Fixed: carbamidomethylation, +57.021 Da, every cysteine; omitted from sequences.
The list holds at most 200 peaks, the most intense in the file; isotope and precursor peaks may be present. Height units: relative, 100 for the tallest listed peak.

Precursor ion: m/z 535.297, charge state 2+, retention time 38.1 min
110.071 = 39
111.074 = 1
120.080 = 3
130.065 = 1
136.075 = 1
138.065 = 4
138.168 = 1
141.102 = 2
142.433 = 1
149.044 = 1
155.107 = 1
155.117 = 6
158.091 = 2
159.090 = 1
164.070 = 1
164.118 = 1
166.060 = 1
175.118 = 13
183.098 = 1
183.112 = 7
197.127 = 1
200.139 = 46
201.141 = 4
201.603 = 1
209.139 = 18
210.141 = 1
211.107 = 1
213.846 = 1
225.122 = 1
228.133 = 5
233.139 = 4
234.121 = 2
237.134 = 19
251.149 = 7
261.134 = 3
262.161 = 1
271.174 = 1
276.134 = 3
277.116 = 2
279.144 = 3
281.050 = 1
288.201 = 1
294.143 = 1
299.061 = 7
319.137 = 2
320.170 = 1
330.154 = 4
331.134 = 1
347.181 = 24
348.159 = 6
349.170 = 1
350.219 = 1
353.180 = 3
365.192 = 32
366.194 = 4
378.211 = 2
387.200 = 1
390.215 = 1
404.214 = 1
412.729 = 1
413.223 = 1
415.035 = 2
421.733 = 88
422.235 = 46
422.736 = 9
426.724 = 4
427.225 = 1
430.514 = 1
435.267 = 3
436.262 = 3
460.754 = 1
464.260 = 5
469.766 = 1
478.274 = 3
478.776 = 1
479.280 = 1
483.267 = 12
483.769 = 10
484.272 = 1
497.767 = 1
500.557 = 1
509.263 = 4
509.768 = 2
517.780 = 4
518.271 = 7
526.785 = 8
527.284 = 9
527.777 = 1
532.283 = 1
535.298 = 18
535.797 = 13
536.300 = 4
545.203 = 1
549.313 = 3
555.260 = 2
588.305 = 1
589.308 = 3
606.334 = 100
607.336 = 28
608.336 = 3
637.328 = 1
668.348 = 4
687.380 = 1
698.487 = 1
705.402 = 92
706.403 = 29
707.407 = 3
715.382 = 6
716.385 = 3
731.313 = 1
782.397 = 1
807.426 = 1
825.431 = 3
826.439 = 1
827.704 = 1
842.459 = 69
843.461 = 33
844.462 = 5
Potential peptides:
- NIHVGNFLR - very high, 99%
Molecular formula: C48H76N16O12; From protein: DNA-directed primase/polymerase protein (PRIMPOL, Q96LW4); Location: 182-190; Organism: Homo sapiens; Neutral mass: 1068.579 Da
Peak labels: 110.071 = imm(H) | 111.074 = imm(H) iso1 | 120.080 = imm(F) | 158.091 = y1-NH3 | 175.118 = y1 | 200.139 = a2 | 201.141 = a2 iso1 | 209.139 = HV-CO internal | 210.141 = HV-CO internal iso1 | 211.107 = b2-NH3 | 228.133 = b2 | 237.134 = HV internal | 251.149 = IH internal | 271.174 = y2-NH3 | 288.201 = y2 | 319.137 = GNF internal | 347.181 = b3-H2O | 350.219 = IHV internal | 365.192 = b3 | 366.194 = b3 iso1 | 413.223 = y7-NH3²⁺ | 421.733 = y7²⁺ | 422.235 = y7²⁺ iso1 | 422.736 = y7²⁺ iso2 | 435.267 = y3 | 436.262 = a4 | 464.260 = b4 | 469.766 = y8-NH3²⁺ | 478.274 = y8²⁺ | 478.776 = y8²⁺ iso1 | 479.280 = y8²⁺ iso2 | 526.785 = precursor-NH3²⁺ | 527.284 = precursor-NH3²⁺ iso1 | 532.283 = y4-NH3 | 535.298 = precursor²⁺ | 535.797 = precursor²⁺ iso1 | 536.300 = precursor²⁺ iso2 | 549.313 = y4 | 589.308 = y5-NH3 | 606.334 = y5 | 607.336 = y5 iso1 | 608.336 = y5 iso2 | 705.402 = y6 | 706.403 = y6 iso1 | 707.407 = y6 iso2 | 782.397 = b7 | 825.431 = y7-NH3 | 826.439 = y7-NH3 iso1 | 842.459 = y7 | 843.461 = y7 iso1 | 844.462 = y7 iso2

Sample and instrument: This sample is of Homo sapiens origin. Precursors were fragmented using HCD.